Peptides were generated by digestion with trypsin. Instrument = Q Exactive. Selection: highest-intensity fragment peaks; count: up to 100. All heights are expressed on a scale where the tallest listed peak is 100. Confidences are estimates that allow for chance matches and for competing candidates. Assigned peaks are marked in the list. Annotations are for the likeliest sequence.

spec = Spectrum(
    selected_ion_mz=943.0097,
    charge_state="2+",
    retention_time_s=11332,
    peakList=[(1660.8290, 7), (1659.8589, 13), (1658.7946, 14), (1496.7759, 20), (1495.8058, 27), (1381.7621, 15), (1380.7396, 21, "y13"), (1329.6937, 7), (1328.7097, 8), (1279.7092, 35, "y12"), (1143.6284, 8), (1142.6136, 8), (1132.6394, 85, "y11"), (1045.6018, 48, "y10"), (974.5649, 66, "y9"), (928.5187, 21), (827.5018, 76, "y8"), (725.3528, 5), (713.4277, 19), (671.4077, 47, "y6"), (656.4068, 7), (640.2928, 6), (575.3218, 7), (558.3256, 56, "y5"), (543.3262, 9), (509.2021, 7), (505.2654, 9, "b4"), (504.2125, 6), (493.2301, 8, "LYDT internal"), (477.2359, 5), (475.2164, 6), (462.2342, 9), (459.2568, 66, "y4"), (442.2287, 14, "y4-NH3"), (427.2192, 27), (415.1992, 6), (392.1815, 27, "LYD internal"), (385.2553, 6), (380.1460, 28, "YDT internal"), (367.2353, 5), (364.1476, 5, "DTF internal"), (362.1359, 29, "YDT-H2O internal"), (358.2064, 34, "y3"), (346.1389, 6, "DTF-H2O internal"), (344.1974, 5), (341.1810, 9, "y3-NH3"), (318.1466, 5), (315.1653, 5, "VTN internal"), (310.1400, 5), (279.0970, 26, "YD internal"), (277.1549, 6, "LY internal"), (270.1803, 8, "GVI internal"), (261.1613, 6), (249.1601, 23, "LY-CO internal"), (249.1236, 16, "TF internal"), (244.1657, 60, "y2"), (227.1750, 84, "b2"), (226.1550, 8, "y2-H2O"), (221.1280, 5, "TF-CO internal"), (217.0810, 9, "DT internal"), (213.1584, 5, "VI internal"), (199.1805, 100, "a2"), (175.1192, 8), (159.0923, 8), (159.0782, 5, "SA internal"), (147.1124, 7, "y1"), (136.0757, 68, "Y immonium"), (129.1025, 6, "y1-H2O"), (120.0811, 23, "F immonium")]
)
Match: LLYDTFSAFGVIVTNPK
Est. probability: 99%
Other contenders: none in contention
Modified residues: none
Molecular formula: C90H137N19O25
Monoisotopic mass: 1884.0033 Da
Explained intensity: 78%
Stretches of unproven order: Y3-D4, G10-V11